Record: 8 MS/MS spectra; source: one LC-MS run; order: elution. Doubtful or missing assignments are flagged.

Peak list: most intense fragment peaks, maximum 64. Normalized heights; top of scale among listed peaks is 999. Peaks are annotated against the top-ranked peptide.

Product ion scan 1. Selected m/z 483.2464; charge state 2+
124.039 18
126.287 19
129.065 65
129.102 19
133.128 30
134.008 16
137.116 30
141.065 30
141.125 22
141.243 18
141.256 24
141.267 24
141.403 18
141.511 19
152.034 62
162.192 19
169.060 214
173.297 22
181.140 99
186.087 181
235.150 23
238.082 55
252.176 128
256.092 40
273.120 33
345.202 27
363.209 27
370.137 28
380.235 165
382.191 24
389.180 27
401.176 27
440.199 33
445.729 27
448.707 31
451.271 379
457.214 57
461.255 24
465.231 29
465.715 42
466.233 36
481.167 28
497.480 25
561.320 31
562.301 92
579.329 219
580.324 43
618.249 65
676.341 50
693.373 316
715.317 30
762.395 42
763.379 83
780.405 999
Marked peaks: 169.060 b2-NH3, 181.140 y1, 186.087 b2, 235.150 y2-NH3, 252.176 y2, 256.092 b3-NH3, 273.120 b3, 363.209 y3-NH3, 370.137 b4-NH3, 380.235 y3, 382.191 y7-NH3++, 401.176 internal-SNQA, 445.729 y8-H2O++, 451.271 y4, 562.301 y5-NH3, 579.329 y5, 676.341 y6-NH3, 693.373 y6, 762.395 y7-H2O, 763.379 y7-NH3, 780.405 y7
Peptide call: GQSNQAQAR[+6.0201] - 0.99
Mods: a heavy SILAC label on R9 | Monoisotopic mass: 964.4782 Da | Precursor error: +0.1 ppm | Bond coverage: 7 of 8 | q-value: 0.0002 | Species: Homo sapiens | Observed mass: 964.478 Da

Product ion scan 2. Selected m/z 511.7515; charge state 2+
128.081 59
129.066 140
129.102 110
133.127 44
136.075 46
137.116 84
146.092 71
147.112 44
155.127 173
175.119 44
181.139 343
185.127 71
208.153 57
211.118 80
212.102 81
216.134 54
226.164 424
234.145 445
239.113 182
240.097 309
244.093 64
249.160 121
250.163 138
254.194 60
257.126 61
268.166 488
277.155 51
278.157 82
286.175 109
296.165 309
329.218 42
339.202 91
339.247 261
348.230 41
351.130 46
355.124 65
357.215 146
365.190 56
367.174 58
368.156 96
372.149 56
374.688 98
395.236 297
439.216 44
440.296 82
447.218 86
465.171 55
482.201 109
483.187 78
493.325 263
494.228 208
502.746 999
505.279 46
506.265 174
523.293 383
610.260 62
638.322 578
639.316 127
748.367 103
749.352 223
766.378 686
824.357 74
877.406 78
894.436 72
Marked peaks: 181.139 y1, 239.113 b2-H2O, 240.097 b2-NH3, 244.093 internal-QD, 257.126 b2, 278.157 y2-H2O, 296.165 y2, 367.174 b3-H2O, 368.156 b3-NH3, 372.149 internal-QQD, 374.688 y6-H2O++, 395.236 y3, 482.201 b4-H2O, 483.187 b4-NH3, 502.746 parent-H2O++, 505.279 y4-H2O, 506.265 y4-NH3, 523.293 y4, 610.260 b5-H2O, 638.322 y5, 748.367 y6-H2O, 749.352 y6-NH3, 766.378 y6, 824.357 b7-H2O, 877.406 y7-NH3, 894.436 y7
Peptide call: QQQDQVDR[+6.0201] - 0.99
Mods: a heavy SILAC label on R8 | Monoisotopic mass: 1021.4884 Da | Precursor error: +0.0 ppm | Bond coverage: 7 of 7 | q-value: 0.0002 | Species: Homo sapiens | Observed mass: 1021.488 Da

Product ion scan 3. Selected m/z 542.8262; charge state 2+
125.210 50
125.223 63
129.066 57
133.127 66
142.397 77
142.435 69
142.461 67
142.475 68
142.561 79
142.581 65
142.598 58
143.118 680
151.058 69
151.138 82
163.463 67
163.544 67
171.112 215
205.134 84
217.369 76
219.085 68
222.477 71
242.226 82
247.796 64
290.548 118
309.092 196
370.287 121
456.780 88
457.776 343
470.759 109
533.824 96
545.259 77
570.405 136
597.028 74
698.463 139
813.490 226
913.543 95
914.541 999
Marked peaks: 133.127 y1-H2O, 143.118 a2, 151.138 y1, 171.112 b2, 370.287 y3, 457.776 y8++, 533.824 parent-H2O++, 570.405 y5, 698.463 y6, 813.490 y7, 914.541 y8
Peptide call: AVTDQTVSK[+4.0251]K[+4.0251] - 0.99
Mods: a SILAC label on K9 and a SILAC label on K10 | Monoisotopic mass: 1083.6376 Da | Precursor error: +0.3 ppm | Bond coverage: 6 of 9 | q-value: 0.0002 | Species: Homo sapiens | Observed mass: 1083.638 Da

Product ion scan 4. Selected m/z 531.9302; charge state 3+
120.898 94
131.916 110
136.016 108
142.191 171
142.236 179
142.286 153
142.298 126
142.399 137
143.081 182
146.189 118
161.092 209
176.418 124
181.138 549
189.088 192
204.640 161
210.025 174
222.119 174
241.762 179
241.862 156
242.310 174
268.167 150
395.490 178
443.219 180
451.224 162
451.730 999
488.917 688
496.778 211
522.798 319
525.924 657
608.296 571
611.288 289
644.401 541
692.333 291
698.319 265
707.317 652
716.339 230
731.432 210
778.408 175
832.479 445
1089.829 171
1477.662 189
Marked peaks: 181.138 y1, 189.088 a2, 443.219 y6-NH3++, 451.730 y6++, 488.917 y11+++, 525.924 parent-H2O+++, 608.296 y9++, 611.288 y4, 692.333 b6, 698.319 b11-H2O++, 707.317 b11++
Peptide call: ESR[+6.0201]PSEER[+6.0201]EWDR[+6.0201] - 0.45
Observed mass: 1592.769 Da

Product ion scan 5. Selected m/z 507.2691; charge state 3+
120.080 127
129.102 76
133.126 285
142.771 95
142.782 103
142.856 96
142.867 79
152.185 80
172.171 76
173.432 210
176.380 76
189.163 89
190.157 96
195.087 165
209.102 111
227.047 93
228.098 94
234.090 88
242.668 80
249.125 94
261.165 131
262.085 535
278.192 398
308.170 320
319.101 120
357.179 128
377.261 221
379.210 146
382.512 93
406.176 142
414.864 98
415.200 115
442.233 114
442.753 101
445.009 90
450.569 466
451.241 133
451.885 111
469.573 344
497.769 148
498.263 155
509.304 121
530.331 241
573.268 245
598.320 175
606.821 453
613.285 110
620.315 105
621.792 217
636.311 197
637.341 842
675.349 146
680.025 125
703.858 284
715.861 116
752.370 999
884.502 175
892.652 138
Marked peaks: 195.087 internal-GH, 209.102 internal-HA, 261.165 y2-NH3, 278.192 y2, 308.170 b3, 377.261 y3, 379.210 b4, 442.233 b8++, 442.753 y7++, 450.569 y11+++, 469.573 y12+++, 497.769 y8-H2O++, 498.263 y8-NH3++, 606.821 y10++, 620.315 y5-NH3, 636.311 b6, 637.341 y5, 675.349 y11++, 703.858 y12++, 752.370 y6, 884.502 y7
Peptide call: LGHAEQK[+4.0251]DEMVPR[+6.0201] - 0.99
Mods: a SILAC label on K7 and a heavy SILAC label on R13 | Monoisotopic mass: 1518.7858 Da | Precursor error: -0.2 ppm | Bond coverage: 9 of 12 | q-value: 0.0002 | Species: Homo sapiens | Observed mass: 1518.785 Da

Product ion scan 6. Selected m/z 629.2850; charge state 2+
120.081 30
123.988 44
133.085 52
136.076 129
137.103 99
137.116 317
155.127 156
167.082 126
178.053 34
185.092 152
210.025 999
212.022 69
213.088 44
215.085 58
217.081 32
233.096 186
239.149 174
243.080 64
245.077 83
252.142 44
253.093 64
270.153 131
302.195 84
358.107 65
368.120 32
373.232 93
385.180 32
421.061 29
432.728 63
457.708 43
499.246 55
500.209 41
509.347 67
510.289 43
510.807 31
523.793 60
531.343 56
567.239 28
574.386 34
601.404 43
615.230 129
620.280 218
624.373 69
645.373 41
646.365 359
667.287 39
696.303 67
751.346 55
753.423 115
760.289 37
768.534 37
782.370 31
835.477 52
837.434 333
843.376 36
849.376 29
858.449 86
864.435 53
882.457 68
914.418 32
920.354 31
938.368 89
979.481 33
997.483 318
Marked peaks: 120.081 F immonium, 137.116 y1-H2O, 155.127 y1, 233.096 a2, 243.080 b2-H2O, 302.195 y2, 358.107 b3-H2O, 373.232 y3, 432.728 y7-H2O++, 499.246 y8++, 509.347 y4, 620.280 parent-H2O++, 624.373 y5, 753.423 y6, 864.435 y7-H2O, 882.457 y7, 938.368 b8-H2O, 979.481 y8-H2O, 997.483 y8
Peptide call: EMDEEDK[+8.0142]AFK[+8.0142] - 0.99
Mods: a heavy SILAC label on K7 and a heavy SILAC label on K10 | Monoisotopic mass: 1256.5566 Da | Precursor error: -0.9 ppm | Bond coverage: 8 of 9 | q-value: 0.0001 | Species: Homo sapiens | Observed mass: 1256.555 Da

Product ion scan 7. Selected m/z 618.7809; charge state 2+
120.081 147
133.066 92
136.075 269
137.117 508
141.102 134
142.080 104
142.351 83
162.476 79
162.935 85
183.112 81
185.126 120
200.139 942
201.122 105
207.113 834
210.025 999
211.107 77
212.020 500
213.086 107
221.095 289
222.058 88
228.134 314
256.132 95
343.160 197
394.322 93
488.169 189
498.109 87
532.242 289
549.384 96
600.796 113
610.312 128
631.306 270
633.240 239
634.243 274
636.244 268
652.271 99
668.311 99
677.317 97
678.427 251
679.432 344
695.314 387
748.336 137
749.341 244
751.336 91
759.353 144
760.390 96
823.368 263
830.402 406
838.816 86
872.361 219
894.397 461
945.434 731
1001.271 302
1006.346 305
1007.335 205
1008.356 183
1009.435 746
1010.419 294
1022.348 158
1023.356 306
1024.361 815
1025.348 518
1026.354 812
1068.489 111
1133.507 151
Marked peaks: 136.075 Y immonium, 185.126 y1, 200.139 a2, 211.107 b2-NH3, 228.134 b2, 343.160 b3, 532.242 y4, 631.306 y5-CH4SO, 695.314 y5, 823.368 y6, 830.402 y7-CH4SO, 894.397 y7, 945.434 y8-CH4SO, 1009.435 y8
Peptide call: NLDAQYEM[+15.9949]AR[+10.0083] - 0.99
Mods: oxidation on M8 and a heavy SILAC label on R10 | Monoisotopic mass: 1235.5480 Da | Precursor error: -0.6 ppm | Bond coverage: 6 of 9 | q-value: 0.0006 | Species: Homo sapiens | Observed mass: 1235.547 Da

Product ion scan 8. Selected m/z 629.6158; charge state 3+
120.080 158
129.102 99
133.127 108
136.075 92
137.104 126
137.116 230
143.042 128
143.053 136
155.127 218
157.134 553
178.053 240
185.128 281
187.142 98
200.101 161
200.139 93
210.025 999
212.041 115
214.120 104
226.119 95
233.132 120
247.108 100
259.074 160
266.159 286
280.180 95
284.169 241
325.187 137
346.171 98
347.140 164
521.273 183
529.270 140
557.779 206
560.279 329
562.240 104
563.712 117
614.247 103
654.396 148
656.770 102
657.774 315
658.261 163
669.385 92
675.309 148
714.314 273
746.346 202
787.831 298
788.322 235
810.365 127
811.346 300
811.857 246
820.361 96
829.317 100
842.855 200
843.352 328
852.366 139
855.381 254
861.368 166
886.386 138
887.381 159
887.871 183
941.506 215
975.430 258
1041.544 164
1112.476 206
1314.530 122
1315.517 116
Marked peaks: 120.080 F immonium, 137.116 y1-H2O, 155.127 y1, 157.134 a2, 185.128 b2, 200.101 internal-AQ, 266.159 y2-H2O, 284.169 y2, 347.140 internal-AQM[+15.9949], 560.279 y4, 562.240 b10-H2O++, 614.247 y10++, 657.774 y11++, 675.309 y5, 714.314 y12++, 746.346 y6, 787.831 y13++, 842.855 y14-H2O++, 843.352 y7-H2O, 855.381 y15-CH4SO++, 861.368 y7, 887.381 y15++, 975.430 y8, 1112.476 y9, 1314.530 y11
Peptide call: LAQM[+15.9949]ISDHNDADFEEK[+8.0142] - 0.99
Mods: oxidation on M4 and a heavy SILAC label on K16 | Monoisotopic mass: 1885.8244 Da | Precursor error: +0.6 ppm | Bond coverage: 14 of 15 | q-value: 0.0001 | Species: Homo sapiens | Observed mass: 1885.826 Da

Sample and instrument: The sample under study is from Homo sapiens. Conditions of this sample: strain: HEK293T; material: cells; extract: FLAG pull-down of PP7-tagged RNA. The proteins were cleaved with trypsin. Instrument: Orbitrap Fusion, HCD.